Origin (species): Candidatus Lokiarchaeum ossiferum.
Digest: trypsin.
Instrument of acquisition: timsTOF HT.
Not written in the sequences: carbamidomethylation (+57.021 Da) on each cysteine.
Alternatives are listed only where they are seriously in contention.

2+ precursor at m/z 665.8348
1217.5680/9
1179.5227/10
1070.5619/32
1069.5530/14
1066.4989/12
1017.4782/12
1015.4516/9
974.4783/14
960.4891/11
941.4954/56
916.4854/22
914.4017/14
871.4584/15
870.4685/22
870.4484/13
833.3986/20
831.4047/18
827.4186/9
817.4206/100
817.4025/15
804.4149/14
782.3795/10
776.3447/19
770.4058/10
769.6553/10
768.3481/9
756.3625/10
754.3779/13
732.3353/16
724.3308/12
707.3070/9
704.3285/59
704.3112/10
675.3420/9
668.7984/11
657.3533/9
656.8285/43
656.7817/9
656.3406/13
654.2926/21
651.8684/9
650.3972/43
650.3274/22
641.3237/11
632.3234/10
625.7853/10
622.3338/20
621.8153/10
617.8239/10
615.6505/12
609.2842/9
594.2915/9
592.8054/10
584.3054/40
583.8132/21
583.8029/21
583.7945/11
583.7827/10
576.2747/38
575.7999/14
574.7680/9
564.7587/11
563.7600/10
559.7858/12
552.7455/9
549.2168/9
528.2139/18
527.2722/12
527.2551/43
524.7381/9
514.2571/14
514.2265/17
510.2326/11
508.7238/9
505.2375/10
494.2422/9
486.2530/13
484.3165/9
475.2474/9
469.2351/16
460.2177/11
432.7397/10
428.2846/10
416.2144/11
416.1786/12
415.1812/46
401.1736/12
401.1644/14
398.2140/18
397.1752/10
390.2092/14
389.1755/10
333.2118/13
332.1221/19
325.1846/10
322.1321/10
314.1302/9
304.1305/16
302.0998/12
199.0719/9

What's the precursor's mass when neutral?
Evaluating 2 × (m/z − 1.00728) gives 1329.655 Da.

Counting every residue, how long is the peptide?
13 residues in total.

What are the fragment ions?
390.2092 -> y4 | 505.2375 -> y5 +D | 576.2747 -> y6 +A | 704.3285 -> y7 +Q | 817.4206 -> y8 +I | 916.4854 -> y9 +V | 1217.5680 -> y12 +DAD | 609.2842 -> y12++ | 415.1812 -> b4 | 514.2571 -> b5 +V | 397.1752 -> b4-H2O | 486.2530 -> a5 | 656.8285 -> precursor-H2O++ | 302.0998 -> int. DAD | 401.1644 -> int. DADV

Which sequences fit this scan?
IDADVIQADGGTR
Conf.: 0.99

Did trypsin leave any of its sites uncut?
It has none.

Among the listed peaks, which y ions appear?
y4, y5, y6, y7, y8, y9 and y12.

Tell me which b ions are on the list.
b4 and b5.